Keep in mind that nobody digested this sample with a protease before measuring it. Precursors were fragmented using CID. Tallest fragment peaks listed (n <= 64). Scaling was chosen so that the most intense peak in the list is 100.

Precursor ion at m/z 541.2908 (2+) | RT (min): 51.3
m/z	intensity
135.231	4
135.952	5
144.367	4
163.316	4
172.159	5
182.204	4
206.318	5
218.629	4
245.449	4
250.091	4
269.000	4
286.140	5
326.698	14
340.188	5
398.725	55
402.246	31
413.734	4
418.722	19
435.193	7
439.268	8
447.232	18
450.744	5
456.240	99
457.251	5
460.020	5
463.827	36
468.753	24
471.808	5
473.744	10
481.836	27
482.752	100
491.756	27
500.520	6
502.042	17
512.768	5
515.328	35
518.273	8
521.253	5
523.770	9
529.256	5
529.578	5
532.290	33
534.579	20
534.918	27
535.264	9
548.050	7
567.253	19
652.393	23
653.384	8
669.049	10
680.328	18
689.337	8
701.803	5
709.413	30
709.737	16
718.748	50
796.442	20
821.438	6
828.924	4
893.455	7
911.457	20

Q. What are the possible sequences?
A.
  GLDSGHIRGAV (0.99)

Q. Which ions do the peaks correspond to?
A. 286.14 b3, 326.70 y6^2+, 398.73 y8^2+, 402.25 y4, 418.72 b8^2+, 447.23 b9^2+, 456.24 y9^2+, 473.74 b10-H2O^2+, 482.75 b10^2+, 515.33 y5, 532.29 p-H2O^2+, 567.25 b6, 652.39 y6, 680.33 b7, 709.41 y7, 796.44 y8, 893.46 b9, 911.46 y9